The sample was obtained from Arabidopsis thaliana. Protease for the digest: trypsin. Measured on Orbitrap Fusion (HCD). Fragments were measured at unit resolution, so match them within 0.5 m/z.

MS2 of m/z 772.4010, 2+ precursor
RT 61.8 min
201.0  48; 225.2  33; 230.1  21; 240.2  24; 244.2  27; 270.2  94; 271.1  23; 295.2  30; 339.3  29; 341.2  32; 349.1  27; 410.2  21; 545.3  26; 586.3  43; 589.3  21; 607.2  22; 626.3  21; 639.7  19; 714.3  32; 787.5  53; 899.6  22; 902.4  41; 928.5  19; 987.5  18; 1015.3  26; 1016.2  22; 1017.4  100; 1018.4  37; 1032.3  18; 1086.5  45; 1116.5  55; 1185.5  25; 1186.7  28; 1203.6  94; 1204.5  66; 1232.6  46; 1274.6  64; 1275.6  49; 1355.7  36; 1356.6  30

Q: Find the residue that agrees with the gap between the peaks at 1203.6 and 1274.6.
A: That is a gap of 71.0, so it matches alanine (A) (residue mass 71.0).

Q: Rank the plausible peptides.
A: GLVASVDDLERAEVA, probability 99%

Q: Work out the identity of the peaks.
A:
545.3,y5
787.5,y7
902.4,y8
1017.4,y9
1116.5,y10
1203.6,y11
1274.6,y12
270.2,b3
341.2,b4
1355.7,b13
1185.5,y11-H2O
410.2,b5-H2O
1018.4,y9 M+1
1204.5,y11 M+1
1275.6,y12 M+1
1356.6,b13 M+1

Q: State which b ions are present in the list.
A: b3, b4 and b13.

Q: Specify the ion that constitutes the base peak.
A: The identity of the m/z 1017.4 peak is y9: the last 9 residues (DDLERAEVA), charge 1+.

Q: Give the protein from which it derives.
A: Plastid-lipid-associated protein 6, chloroplastic (PAP6, Q9LW57), residues 101 to 115; it is shared, with other genes numbering 2.